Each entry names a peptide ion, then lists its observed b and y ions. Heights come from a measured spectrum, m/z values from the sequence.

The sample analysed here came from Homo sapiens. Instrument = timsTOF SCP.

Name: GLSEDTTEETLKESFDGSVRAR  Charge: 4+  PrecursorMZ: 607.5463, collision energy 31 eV
(246.156, 26) [y2]
(258.145, 35) [b3]
(323.193, 100) [y6^2]
(380.707, 25) [y7^2]
(402.257, 25) [y3]
(454.241, 44) [y8^2]
(497.757, 28) [y9^2]
(562.278, 41) [y10^2]
(588.358, 12) [y5]
(626.326, 38) [y11^2]
(645.379, 21) [y6]
(682.868, 18) [y12^2]
(704.310, 24) [b7]
(733.392, 38) [y13^2]
(760.406, 11) [y7]
(797.913, 30) [y14^2]
(833.352, 23) [b8]
(862.434, 32) [y15^2]
(907.474, 25) [y8]
(912.958, 26) [y16^2]
(963.482, 23) [y17^2]
(1020.995, 11) [y18^2]
(1085.517, 43) [y19^2]

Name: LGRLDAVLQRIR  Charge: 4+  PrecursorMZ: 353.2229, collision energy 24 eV
(288.203, 43) [y2]
(327.214, 73) [b3]
(343.227, 71) [y5^2]
(392.761, 56) [y6^2]
(428.280, 27) [y7^2]
(485.793, 42) [y8^2]
(542.335, 100) [y9^2]
(555.325, 59) [b5]
(561.841, 24) [b10^2]
(572.363, 54) [y4]
(626.362, 56) [b6]
(685.447, 10) [y5]
(838.515, 19) [b8]

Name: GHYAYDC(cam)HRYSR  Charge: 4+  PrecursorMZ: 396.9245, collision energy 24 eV
(262.151, 76) [y2]
(291.161, 52) [y4^2]
(358.151, 83) [b3]
(359.691, 100) [y5^2]
(425.214, 41) [y3]
(429.188, 39) [b4]
(439.706, 84) [y6^2]
(497.220, 93) [y7^2]
(578.751, 59) [y8^2]
(614.270, 58) [y9^2]

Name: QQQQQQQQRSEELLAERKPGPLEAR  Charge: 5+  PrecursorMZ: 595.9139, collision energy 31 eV
(246.156, 42) [y2]
(257.124, 49) [b2]
(293.171, 49) [y5^2]
(321.682, 76) [y6^2]
(375.199, 27) [y3]
(385.183, 73) [b3]
(434.256, 39) [y8^2]
(488.283, 60) [y4]
(512.307, 57) [y9^2]
(513.242, 19) [b4]
(576.828, 40) [y10^2]
(585.336, 35) [y5]
(612.346, 69) [y11^2]
(641.300, 64) [b5]
(642.357, 43) [y6]
(668.888, 100) [y12^2]
(725.430, 84) [y13^2]
(739.410, 92) [y7]
(769.359, 28) [b6]
(789.952, 57) [y14^2]
(854.473, 6) [y15^2]
(867.505, 53) [y8]

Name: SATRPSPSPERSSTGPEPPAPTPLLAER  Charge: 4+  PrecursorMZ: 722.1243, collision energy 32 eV
(375.199, 33) [y3]
(416.225, 45) [b4]
(532.809, 100) [y10^2]
(581.335, 43) [y11^2]
(601.367, 35) [y5]
(698.420, 18) [y6]
(749.866, 25) [b15^2]
(784.395, 26) [b8]
(798.392, 38) [b16^2]
(799.467, 29) [y7]
(862.914, 50) [b17^2]
(896.520, 32) [y8]
(911.440, 17) [b18^2]
(995.485, 39) [b20^2]
(1064.610, 38) [y10]
(1161.663, 15) [y11]

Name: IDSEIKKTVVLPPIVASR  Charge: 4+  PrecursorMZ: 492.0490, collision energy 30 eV
(333.188, 62) [y3]
(432.257, 46) [y4]
(545.341, 63) [y5]
(557.329, 100) [b10^2]
(613.871, 97) [b11^2]
(642.393, 21) [y6]
(739.446, 44) [y7]
(814.467, 34) [b7]

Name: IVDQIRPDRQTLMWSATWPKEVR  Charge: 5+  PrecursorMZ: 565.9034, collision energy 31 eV
(274.187, 100) [y2]
(314.692, 58) [y5^2]
(403.230, 26) [y3]
(456.245, 30) [b4]
(531.325, 43) [y4]
(611.339, 14) [b10^2]
(628.378, 64) [y5]
(630.330, 20) [y10^2]
(661.862, 42) [b11^2]
(718.404, 32) [b12^2]
(814.457, 32) [y6]
(986.542, 17) [y8]

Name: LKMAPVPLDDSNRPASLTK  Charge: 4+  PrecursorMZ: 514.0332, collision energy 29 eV
(248.160, 43) [y2]
(444.264, 39) [b4]
(487.275, 36) [y9^2]
(519.314, 30) [y5]
(541.317, 35) [b5]
(602.302, 88) [y11^2]
(616.366, 29) [y6]
(640.385, 29) [b6]
(658.844, 62) [y12^2]
(707.370, 100) [y13^2]
(767.906, 21) [b14^2]
(772.468, 35) [y7]
(903.483, 15) [b17^2]
(973.543, 7) [y9]
(1088.569, 13) [y10]
(1203.596, 13) [y11]